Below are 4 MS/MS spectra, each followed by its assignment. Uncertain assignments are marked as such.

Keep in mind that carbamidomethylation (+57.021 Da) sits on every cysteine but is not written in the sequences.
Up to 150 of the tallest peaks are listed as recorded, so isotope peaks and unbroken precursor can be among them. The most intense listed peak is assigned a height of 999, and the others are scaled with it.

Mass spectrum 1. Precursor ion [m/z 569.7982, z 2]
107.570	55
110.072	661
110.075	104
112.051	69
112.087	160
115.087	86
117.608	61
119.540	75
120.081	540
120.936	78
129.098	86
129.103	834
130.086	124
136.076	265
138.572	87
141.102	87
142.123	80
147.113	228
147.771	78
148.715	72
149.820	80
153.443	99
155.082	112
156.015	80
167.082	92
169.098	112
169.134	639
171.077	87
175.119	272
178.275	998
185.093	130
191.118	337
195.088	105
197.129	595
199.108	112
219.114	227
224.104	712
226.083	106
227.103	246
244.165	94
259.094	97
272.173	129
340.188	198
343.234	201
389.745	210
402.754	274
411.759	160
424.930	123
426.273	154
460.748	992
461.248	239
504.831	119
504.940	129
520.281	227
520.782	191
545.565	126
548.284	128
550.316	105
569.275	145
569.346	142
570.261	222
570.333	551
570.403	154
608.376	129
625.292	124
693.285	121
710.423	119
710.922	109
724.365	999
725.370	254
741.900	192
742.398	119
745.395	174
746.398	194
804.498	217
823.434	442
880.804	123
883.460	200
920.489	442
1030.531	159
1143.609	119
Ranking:
1) FAPVVTT(+79.97)PVK - fairly confident
Precursor mass error: -1.5 ppm
Matched intensity: 34%
Fragment ions:
mz,ion
724.365,y6
460.748,y8++
129.103,y1-H2O
120.081,Imm-F
920.489,y8
823.434,y7
191.118,a2
725.370,y6 isotope
461.248,y8++ isotope
147.113,y1
219.114,b2
343.234,y3
411.759,y8-H3PO4++
426.273,y4-H3PO4
625.292,y5
130.086,y1-NH3

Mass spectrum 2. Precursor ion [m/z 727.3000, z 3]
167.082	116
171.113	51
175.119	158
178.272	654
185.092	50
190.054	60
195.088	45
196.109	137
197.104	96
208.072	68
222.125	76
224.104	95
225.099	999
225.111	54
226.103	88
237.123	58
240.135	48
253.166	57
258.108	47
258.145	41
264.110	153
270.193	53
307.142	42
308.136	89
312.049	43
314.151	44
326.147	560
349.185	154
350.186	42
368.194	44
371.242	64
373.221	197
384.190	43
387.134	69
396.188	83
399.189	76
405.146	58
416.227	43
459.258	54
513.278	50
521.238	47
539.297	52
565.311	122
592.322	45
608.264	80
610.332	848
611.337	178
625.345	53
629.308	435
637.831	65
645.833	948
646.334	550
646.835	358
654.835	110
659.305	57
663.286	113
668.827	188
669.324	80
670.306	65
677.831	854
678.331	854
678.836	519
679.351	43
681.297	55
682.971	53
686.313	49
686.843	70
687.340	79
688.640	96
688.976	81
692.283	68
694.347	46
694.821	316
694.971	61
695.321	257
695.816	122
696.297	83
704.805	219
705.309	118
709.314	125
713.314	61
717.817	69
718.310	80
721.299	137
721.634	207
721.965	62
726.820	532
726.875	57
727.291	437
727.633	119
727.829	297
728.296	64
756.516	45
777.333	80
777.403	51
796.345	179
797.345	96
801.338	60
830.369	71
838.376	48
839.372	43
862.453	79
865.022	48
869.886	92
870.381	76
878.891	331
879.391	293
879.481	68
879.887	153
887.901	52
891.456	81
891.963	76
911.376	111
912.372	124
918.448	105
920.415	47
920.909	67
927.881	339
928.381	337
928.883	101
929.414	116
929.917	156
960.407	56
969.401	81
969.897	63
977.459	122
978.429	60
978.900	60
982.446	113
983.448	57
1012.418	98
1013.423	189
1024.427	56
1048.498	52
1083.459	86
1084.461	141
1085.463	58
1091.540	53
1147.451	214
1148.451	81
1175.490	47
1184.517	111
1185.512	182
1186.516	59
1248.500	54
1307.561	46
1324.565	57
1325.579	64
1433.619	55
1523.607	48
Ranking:
1) SHTPSFTSCSSSHS(+79.97)PPGPSR - leaning
2) SHTPSFTSCSS(+79.97)SHSPPGPSR - doubtful
3) SHTPSFTSCSSS(+79.97)HSPPGPSR - doubtful
4) SHTPSFTSCS(+79.97)SSHSPPGPSR - doubtful
The peaks do not settle the modification site.
Fragment ions under the best match:
mz,ion
225.099,b2
610.332,y6
326.147,b3
927.881,y17++
928.381,y17++ isotope
878.891,y17-H3PO4++
879.391,y17-H3PO4++ isotope
721.634,parent-NH3+++
611.337,y6 isotope
175.119,y1
929.917,y18-H3PO4++ isotope
349.185,int(PPGP)
879.887,y17-H3PO4++ 2nd isotope
721.299,parent-H2O+++
929.414,y18-H3PO4++
928.883,y17++ 2nd isotope
197.104,a2
308.136,b3-H2O
226.103,b2 isotope
969.401,y18-H2O++
777.333,y7
830.369,y16-H3PO4++
1325.579,y13-H3PO4 isotope
969.897,y18-H2O++ isotope
721.965,parent-NH3+++ isotope
713.314,y14-H3PO4++
1324.565,y13-H3PO4
1248.500,b12-H2O
513.278,y5
1523.607,y14
1175.490,y11
592.322,y6-H2O
416.227,y4
679.351,y7-H3PO4
350.186,int(PPGP) isotope

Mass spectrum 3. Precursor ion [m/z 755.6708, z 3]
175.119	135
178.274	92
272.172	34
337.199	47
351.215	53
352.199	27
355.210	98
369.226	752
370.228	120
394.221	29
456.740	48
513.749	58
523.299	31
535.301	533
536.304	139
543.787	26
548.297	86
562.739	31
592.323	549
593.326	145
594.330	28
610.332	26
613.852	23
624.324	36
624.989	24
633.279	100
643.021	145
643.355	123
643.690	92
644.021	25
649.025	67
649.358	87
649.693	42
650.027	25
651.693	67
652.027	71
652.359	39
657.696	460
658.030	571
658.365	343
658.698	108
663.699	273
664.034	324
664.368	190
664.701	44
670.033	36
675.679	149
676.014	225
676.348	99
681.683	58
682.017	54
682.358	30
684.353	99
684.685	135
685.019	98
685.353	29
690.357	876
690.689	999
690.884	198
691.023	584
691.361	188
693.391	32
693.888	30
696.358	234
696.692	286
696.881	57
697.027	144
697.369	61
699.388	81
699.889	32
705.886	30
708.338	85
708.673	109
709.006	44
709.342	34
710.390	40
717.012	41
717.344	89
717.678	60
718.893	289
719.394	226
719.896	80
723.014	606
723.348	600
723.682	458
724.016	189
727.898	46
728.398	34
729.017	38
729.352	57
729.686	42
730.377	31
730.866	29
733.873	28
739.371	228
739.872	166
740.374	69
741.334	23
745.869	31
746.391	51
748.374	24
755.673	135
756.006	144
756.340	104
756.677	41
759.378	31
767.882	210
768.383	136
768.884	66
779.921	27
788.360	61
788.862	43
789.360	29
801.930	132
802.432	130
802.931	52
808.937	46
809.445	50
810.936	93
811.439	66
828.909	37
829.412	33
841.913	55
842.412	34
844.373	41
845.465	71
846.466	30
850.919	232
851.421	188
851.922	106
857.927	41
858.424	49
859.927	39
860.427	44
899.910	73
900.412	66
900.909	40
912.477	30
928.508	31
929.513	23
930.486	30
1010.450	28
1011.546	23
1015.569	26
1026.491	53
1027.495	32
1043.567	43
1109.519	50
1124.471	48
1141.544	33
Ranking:
1) TPRPAS(+79.97)PGPSLPARS(+79.97)PS(+79.97)PPR - confident
Precursor mass error: +0.0 ppm
Matched intensity: 37%
Fragment ions:
mz,ion
369.226,y3
723.014,parent-H3PO4+++
723.348,parent-H3PO4+++ isotope
592.323,b6-H3PO4
535.301,y5-H3PO4
723.682,parent-H3PO4+++ 2nd isotope
739.371,y14-H3PO4++
767.882,b15-H3PO4++
724.016,parent-H3PO4+++ 3rd isotope
739.872,y14-H3PO4++ isotope
593.326,b6-H3PO4 isotope
756.006,parent+++ isotope
536.304,y5-H3PO4 isotope
768.383,b15-H3PO4++ isotope
175.119,y1
755.673,parent+++
370.228,y3 isotope
756.340,parent+++ 2nd isotope
633.279,y5
355.210,b3
899.910,b17-H3PO4++
740.374,y14-H3PO4++ 2nd isotope
768.884,b15-H3PO4++ 2nd isotope
900.412,b17-H3PO4++ isotope
788.360,y14++
513.749,y9-H3PO4++
1026.491,y9-H3PO4
351.215,y3-H2O
746.391,b8-H3PO4
1124.471,y9
337.199,b3-H2O
1043.567,b11-H3PO4
788.862,y14++ isotope
756.677,parent+++ 3rd isotope
844.373,b8
900.909,b17-H3PO4++ 2nd isotope
272.172,y2
1141.544,b11
1027.495,y9-H3PO4 isotope
562.739,y9++
523.299,b5
930.486,b10-H3PO4
789.360,y14++ 2nd isotope
594.330,b6-H3PO4 2nd isotope
1010.450,b10-H2O
352.199,y3-NH3

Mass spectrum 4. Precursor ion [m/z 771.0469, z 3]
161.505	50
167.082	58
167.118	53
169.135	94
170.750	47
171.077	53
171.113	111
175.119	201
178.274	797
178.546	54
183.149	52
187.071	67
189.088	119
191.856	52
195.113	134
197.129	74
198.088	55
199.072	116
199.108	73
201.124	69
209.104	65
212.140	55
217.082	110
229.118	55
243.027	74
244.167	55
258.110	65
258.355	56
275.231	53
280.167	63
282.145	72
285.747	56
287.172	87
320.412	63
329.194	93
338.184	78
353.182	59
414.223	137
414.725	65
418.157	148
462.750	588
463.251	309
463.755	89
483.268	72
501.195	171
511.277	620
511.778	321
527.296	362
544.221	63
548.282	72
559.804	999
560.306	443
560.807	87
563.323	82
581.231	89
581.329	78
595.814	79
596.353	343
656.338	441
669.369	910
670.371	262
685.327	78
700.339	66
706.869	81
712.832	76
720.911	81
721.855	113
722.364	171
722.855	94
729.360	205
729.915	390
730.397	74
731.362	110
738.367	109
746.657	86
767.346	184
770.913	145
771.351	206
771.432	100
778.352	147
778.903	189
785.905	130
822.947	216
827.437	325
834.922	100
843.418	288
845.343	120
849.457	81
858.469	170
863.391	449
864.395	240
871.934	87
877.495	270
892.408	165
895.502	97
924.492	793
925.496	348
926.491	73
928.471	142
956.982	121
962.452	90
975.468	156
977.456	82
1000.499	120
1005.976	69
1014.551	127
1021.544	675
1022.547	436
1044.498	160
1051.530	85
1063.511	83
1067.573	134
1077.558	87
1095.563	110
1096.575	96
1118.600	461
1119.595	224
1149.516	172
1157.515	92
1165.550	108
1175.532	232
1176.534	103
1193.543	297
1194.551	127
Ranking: unassigned

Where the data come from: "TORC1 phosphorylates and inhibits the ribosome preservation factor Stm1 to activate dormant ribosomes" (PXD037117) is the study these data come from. Species listed for the study: Saccharomyces cerevisiae and Homo sapiens. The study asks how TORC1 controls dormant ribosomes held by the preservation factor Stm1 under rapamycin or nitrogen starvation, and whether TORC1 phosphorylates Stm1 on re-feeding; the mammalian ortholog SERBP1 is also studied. Analysis was carried out on Orbitrap Fusion Lumos.